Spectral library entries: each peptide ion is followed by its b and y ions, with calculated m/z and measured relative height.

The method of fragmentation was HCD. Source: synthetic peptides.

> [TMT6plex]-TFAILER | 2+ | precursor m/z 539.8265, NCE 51
175.119:99 "y1"
304.162:9 "y2"
331.218:55 "b1"
417.246:7 "y3"
478.286:100 "b2"
530.330:3 "y4"
549.323:94 "b3"
601.367:5 "y5"
662.407:9 "b4"
748.435:3 "y6"

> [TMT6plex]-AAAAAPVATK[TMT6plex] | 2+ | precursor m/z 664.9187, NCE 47
301.207:65 "b1"
372.244:62 "b2"
376.276:67 "y1"
443.282:100 "b3"
477.323:27 "y2"
514.319:93 "b4"
548.361:28 "y3"
585.356:50 "b5"
744.482:29 "y5"
781.477:11 "b7"
852.514:11 "b8"

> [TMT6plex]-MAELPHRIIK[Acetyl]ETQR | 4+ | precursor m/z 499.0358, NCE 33
175.119:4 "y1"
303.178:2 "y2"
355.534:1 "b7^3"
361.211:5 "b1"
393.229:1 "b8^3"
404.225:8 "y3"
408.239:5 "y9^3"
432.248:17 "b2"
440.590:38 "y10^3"
478.284:4 "y11^3"
487.625:3 "b10^3"
530.639:2 "b11^3"
532.797:4 "b7^2"
543.325:11 "y8^2"
561.290:77 "b3"
589.339:3 "b8^2"
611.854:37 "y9^2"
645.881:4 "b9^2"
660.381:100 "y10^2"
674.374:16 "b4"
703.373:4 "y5"
716.923:3 "y11^2"
730.934:2 "b10^2"
816.457:1 "y6"
816.963:1 "y13^2"
929.541:1 "y7"

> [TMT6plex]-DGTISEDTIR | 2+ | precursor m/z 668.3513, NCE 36
175.119:63 "y1"
288.203:10 "y2"
345.197:30 "b1"
389.251:96 "y3"
402.219:8 "b2"
503.266:26 "b3"
504.278:29 "y4"
616.350:36 "b4"
633.320:2 "y5"
703.382:21 "b5"
720.352:11 "y6"
832.425:26 "b6"
833.436:11 "y7"
934.484:4 "y8"
947.452:100 "b7"
991.505:53 "y9"
1048.500:37 "b8"
1161.584:14 "b9"